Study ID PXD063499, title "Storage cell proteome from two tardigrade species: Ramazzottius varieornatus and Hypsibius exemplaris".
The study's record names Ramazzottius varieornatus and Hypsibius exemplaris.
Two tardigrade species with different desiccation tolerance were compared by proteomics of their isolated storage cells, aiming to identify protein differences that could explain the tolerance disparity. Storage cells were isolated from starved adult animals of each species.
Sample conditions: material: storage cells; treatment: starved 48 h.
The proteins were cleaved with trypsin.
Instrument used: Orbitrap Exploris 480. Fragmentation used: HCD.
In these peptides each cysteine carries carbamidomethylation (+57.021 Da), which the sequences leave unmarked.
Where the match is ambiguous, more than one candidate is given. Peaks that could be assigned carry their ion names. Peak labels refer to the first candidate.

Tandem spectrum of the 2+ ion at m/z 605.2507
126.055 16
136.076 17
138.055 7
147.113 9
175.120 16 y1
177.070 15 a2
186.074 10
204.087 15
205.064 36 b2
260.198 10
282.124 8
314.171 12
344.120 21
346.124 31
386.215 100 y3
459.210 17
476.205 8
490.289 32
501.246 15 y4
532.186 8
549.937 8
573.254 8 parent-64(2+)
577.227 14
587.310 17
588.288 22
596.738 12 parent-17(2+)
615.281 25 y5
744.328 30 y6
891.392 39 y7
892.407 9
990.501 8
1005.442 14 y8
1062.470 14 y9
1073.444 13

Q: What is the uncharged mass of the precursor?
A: 1208.487 Da, the result of (m/z minus 1.00728) times 2.

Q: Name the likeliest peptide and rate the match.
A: M[+15.9949]GNFENDPNR (confidence 99%)